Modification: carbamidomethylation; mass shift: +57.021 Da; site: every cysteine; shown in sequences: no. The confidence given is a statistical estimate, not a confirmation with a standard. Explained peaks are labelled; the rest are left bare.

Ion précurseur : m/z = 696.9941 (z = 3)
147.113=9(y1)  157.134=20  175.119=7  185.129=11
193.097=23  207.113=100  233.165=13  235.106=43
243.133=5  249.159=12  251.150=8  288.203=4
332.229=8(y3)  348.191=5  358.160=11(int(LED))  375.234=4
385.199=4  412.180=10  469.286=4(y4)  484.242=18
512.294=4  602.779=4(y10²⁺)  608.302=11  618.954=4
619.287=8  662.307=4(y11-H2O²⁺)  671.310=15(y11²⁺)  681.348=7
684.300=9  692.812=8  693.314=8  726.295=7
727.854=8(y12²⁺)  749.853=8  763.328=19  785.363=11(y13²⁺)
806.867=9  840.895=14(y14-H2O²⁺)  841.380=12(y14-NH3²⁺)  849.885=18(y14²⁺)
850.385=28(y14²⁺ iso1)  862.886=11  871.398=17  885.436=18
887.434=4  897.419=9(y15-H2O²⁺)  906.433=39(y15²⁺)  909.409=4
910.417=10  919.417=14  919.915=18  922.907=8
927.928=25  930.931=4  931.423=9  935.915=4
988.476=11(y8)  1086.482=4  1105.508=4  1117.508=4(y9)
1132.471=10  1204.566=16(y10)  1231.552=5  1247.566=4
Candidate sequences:
#1 [Carbamyl]-AYLEDLHSEFDEQHGKK, 0.99
PTMs: carbamylation on the N-terminus; Formula: C91H133N25O32; Monoisotopic mass: 2087.9548 Da; Error: +2.7 ppm; Intensity explained: 29%; Backbone bonds with an ion: 11 of 16; Taxon: Homo sapiens

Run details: The biological source of the sample is Homo sapiens. Experimental condition: strain: LoVo. For these spectra the fragmentation method was HCD.